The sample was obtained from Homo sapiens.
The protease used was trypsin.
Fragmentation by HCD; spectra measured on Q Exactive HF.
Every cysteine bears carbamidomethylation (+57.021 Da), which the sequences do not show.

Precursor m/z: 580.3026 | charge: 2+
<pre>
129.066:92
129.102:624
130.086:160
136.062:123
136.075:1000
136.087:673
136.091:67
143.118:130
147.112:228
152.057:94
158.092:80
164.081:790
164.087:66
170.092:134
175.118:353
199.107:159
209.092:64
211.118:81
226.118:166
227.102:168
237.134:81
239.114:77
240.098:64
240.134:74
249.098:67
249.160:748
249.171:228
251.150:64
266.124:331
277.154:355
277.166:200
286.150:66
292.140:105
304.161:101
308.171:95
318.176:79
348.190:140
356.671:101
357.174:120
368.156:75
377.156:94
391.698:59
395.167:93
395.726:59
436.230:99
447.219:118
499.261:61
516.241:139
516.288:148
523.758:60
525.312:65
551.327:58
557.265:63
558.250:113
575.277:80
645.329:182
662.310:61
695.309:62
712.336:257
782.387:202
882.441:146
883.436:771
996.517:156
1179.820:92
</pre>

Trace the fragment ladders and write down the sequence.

Charge 2+ and m/z 580.3026 put the neutral mass of the precursor at 1158.591 Da.

y-ion series, C-terminus onward, starting at 19.018 (water plus a proton):
y1 175.118: +156.100 = R
y? 516.288: +341.170 = residues not identified by this step
y? 645.329: +129.041 = E
y? 782.387: +137.058 = H
y? 883.436: +101.049 = T
y? 996.517: +113.081 = L/I
Difference between MH+ and the last y ion: 163.08 = tentatively Y

Stepping through the b ions from the N-terminus, beginning from a proton (1.007):
b1 164.081: +163.074 = tentatively Y
b2 277.166: +113.085 = L/I

Putting the steps together: [163.074]LTHE[341.170]R. This is not a full sequence. Each L may be isoleucine.

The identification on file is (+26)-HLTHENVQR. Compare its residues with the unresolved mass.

163.074 = (+26)-H (calculated 163.075)
341.170 = NVQ (calculated 341.170)
Total: 1158.589 Da calculated, 1158.591 Da from the precursor.

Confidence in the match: 85%
Identified fragments: 175.118 [y1]; 516.288 [y4]; 645.329 [y5]; 782.387 [y6]; 391.698 [y6²⁺]; 883.436 [y7]; 996.517 [y8]; 164.081 [b1]; 277.166 [b2]; 158.092 [y1-NH3]; 286.150 [y2-NH3]; 499.261 [y4-NH3]; 136.087 [a1]; 249.171 [a2]; 368.156 [int THE]